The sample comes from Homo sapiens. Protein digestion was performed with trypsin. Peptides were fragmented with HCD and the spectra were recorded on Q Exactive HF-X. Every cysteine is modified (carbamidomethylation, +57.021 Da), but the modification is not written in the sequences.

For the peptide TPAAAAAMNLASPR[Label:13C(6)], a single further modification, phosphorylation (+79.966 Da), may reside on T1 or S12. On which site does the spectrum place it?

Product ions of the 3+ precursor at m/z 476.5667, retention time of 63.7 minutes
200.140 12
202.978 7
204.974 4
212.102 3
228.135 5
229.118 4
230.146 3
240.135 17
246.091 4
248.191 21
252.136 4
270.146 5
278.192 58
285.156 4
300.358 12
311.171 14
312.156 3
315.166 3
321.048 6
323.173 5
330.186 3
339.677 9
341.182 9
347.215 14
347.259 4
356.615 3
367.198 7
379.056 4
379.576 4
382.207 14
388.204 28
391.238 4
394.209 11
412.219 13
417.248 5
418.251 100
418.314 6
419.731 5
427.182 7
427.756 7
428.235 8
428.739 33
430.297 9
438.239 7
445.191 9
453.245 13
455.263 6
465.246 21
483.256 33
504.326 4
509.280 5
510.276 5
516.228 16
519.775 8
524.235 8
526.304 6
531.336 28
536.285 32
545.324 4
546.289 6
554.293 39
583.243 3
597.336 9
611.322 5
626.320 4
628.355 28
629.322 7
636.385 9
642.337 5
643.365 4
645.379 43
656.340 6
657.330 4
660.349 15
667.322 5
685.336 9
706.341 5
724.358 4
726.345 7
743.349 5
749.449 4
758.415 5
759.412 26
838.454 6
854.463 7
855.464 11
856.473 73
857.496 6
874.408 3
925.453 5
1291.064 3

The peptide is TPAAAAAMNLAS[Phospho]PR[Label:13C(6)]; the site is S12. The ions b(6) at 483.256, y(4) at 516.228 and b(7) at 554.293 fit S12 and not T1.

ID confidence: 0.99
Ion assignments: 200.140 is int NL-CO; 228.135 is int NL; 240.135 is int PAA; 246.091 is int MN; 252.136 is b(3)-H2O; 270.146 is b(3); 278.192 is y(2); 285.156 is int AAAA; 311.171 is int PAAA; 323.173 is b(4)-H2O; 341.182 is b(4); 347.215 is y(3)-H3PO4; 382.207 is int PAAAA; 394.209 is b(5)-H2O; 412.219 is b(5); 418.251 is y(4)-H3PO4; 427.182 is y(3)-H2O; 445.191 is y(3); 453.245 is int PAAAAA; 455.263 is a(6); 465.246 is b(6)-H2O; 483.256 is b(6); 516.228 is y(4); 531.336 is y(5)-H3PO4; 536.285 is b(7)-H2O; 554.293 is b(7); 645.379 is y(6)-H3PO4; 667.322 is b(8)-H2O; 685.336 is b(8); 743.349 is y(6)